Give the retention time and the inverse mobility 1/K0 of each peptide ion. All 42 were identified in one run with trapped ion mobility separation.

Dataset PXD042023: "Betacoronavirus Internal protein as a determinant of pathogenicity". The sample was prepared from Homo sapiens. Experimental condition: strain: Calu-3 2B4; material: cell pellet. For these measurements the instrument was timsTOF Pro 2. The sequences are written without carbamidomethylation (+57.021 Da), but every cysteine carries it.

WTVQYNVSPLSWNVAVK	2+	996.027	48.6	1.176
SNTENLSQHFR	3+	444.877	15.6	0.754
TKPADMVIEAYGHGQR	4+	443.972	25.1	0.796
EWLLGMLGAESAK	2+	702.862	48.7	1.026
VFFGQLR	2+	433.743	32.6	0.808
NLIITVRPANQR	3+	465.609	24.7	0.814
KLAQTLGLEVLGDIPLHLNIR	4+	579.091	50.4	0.890
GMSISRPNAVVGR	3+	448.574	21.6	0.810
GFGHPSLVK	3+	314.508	16.9	0.729
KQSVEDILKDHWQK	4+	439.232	27.6	0.746
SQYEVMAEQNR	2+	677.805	19.4	0.961
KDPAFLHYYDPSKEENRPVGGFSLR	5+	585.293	36.0	0.938
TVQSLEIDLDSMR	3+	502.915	41.7	0.806
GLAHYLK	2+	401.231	14.3	0.795
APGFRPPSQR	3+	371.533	14.1	0.751
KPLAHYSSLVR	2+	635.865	15.2	0.956
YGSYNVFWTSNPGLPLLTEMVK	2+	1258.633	55.5	1.363
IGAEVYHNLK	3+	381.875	19.2	0.755
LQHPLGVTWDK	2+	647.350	26.2	0.966
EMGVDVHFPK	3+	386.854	30.6	0.741
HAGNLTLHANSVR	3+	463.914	12.6	0.833
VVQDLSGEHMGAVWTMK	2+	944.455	36.6	1.197
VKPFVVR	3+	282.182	16.3	0.680
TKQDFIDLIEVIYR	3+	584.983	51.1	0.847
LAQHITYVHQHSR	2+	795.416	9.7	1.087
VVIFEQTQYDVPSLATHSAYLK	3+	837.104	43.4	1.077
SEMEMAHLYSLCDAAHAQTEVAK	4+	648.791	36.1	0.962
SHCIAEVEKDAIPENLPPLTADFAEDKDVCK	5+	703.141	41.3	1.014
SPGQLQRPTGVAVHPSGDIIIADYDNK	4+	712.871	35.4	0.993
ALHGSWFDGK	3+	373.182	22.9	0.726
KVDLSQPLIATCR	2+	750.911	30.0	1.032
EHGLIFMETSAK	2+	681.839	30.0	0.998
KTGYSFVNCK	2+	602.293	14.8	0.902
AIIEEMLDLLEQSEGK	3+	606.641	56.7	0.865
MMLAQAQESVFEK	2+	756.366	36.6	1.034
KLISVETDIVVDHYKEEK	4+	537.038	30.4	0.844
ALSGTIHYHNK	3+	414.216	9.8	0.724
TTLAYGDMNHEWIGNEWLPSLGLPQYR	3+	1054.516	51.5	1.069
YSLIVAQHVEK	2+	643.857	24.3	1.005
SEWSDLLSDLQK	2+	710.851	48.4	0.995
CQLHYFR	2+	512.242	16.8	0.868
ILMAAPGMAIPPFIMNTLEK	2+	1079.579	55.3	1.238